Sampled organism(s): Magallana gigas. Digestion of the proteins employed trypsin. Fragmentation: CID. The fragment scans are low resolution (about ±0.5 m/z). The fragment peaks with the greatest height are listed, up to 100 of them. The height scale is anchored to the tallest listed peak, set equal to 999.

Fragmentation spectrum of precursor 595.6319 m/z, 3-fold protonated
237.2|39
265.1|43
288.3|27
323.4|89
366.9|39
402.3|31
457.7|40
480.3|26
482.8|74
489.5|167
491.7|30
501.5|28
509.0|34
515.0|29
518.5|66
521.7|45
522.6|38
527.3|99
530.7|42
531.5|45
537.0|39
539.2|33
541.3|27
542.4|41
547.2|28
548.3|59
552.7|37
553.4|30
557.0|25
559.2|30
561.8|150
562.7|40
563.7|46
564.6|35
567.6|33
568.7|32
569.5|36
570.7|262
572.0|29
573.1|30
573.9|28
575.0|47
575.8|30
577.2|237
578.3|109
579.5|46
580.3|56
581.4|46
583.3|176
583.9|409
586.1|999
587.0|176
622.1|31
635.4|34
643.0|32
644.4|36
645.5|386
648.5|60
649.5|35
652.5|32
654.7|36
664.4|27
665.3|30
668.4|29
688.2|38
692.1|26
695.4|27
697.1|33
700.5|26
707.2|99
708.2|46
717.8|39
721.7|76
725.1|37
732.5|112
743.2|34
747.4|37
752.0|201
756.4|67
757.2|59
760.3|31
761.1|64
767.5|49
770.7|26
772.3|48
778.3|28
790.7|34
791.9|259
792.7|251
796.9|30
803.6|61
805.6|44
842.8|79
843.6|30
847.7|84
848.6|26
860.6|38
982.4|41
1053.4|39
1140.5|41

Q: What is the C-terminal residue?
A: That is arginine (R).

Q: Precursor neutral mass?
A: A neutral mass of 1783.874 Da follows from (m/z − 1.00728) × 3.

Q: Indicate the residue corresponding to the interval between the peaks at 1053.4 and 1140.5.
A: For a gap of 87.1, the match is serine (S), with residue mass 87.0.

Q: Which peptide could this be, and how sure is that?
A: TYSQTNTGEASPFLIR, 99%

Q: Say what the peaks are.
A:
mz,ion
265.1,b2
288.3,y2
323.4,y5++
480.3,b4
527.3,b10++
561.8,b11-H2O++
570.7,b11++
645.5,y5
695.4,b6
732.5,y6
752.0,y14-H2O++
803.6,y7
982.4,b9
1053.4,b10
1140.5,b11

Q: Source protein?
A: Metalloendopeptidase (A0A8W8P5E3), residues 454 to 469.